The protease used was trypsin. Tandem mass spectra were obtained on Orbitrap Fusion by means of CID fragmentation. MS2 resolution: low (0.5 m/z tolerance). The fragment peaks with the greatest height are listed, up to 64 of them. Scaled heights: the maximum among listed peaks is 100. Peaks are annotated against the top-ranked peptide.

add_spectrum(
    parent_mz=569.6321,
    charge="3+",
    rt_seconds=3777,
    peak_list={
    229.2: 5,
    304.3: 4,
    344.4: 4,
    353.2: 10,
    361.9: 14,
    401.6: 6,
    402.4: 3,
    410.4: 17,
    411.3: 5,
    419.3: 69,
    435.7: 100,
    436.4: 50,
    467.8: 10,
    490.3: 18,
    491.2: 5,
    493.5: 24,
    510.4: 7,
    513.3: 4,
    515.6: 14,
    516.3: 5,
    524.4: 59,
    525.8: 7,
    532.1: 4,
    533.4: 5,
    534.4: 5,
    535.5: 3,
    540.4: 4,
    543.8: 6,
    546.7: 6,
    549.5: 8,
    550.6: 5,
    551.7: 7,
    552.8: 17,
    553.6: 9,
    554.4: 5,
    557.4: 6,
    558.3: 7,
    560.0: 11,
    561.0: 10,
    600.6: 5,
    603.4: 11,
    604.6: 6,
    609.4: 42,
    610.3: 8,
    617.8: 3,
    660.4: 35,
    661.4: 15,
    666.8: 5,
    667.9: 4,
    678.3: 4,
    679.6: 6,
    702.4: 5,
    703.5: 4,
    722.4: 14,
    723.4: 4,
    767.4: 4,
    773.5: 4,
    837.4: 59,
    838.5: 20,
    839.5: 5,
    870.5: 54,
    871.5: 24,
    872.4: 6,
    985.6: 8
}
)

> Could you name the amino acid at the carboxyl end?
The residue is arginine (R).

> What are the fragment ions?
304.3 [y2 +ER], 490.3 [y3 +W], 603.4 [y4 +L], 660.4 [y5 +G], 773.5 [y6 +L], 870.5 [y7 +P], 435.7 [y7^2+], 985.6 [y8 +D], 493.5 [y8^2+], 722.4 [b7], 361.9 [b7^2+], 837.4 [b8 +D], 419.3 [b8^2+], 467.8 [b9^2+ +P], 524.4 [b10^2+ +L], 552.8 [b11^2+ +G], 702.4 [b13^2+ +LW], 410.4 [b8-H2O^2+], 515.6 [b10-H2O^2+], 609.4 [b6 or b12^2+], 491.2 [y3 M+1], 661.4 [y5 M+1], 723.4 [b7 M+1], 838.5 [b8 M+1], 871.5 [y7 M+1]

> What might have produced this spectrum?
GHQASQLDPLGLWER (confidence 99%)

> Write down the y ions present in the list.
y2, y3, y4, y5, y6, y7 and y8.

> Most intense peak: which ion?
The identity of the m/z 435.7 peak is y7^2+: the last 7 residues (PLGLWER), charge 2+.

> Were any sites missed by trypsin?
Zero missed sites.

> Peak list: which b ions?
b7, b8, b9, b10, b11 and b13.